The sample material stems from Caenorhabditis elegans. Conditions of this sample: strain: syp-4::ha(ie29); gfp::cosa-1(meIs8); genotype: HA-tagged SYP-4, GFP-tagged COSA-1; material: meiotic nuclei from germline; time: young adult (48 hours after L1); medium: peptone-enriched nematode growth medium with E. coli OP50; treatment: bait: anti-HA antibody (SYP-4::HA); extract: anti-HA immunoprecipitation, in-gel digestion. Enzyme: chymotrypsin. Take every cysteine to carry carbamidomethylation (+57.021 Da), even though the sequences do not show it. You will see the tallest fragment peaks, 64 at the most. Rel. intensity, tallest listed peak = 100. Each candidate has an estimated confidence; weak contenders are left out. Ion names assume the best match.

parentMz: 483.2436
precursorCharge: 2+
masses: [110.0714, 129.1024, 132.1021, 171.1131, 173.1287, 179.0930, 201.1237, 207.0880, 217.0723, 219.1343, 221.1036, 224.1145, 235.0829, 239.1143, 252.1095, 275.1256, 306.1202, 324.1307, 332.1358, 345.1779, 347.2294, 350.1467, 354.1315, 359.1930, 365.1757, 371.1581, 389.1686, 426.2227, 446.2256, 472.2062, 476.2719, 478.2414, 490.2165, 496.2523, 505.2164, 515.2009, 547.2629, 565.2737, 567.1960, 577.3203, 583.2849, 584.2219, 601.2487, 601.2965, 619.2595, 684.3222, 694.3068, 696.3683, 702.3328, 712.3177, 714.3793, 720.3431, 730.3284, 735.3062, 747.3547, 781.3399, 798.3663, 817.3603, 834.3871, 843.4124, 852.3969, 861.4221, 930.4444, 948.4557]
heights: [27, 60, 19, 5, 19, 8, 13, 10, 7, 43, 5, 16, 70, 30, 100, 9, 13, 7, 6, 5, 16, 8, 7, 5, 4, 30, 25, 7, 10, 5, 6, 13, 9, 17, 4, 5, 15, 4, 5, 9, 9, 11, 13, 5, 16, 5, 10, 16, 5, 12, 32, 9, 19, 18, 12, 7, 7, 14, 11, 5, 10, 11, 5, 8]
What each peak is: 132.1021 [y1], 219.1343 [y2], 347.2294 [y3], 476.2719 [y4], 577.3203 [y5], 714.3793 [y6], 426.2227 [y7^2], 252.1095 [b2], 389.1686 [b3], 490.2165 [b4], 619.2595 [b5], 747.3547 [b6], 834.3871 [b7], 201.1237 [y2-H2O], 696.3683 [y6-H2O], 235.0829 [b2-NH3], 371.1581 [b3-H2O], 472.2062 [b4-H2O], 601.2487 [b5-H2O], 730.3284 [b6-NH3], 365.1757 [b6-H2O^2], 817.3603 [b7-NH3], 224.1145 [a2], 221.1036 [internal-HT-H2O], 239.1143 [internal-HT], 275.1256 [internal-HH], 345.1779 [internal-EKS], 359.1930 [internal-TEK], 446.2256 [internal-TEKS], 496.2523 [internal-HTEK], 505.2164 [internal-HHTE], 110.0714 [imm H]
Proposed sequence: NHHTEKSL (confidence 99%)
Formula: C40H64N14O14
Calculated monoisotopic mass: 964.4726 Da
Precursor error: +0.0 ppm
Explained intensity: 65%
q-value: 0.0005
Neutral mass: 964.473 Da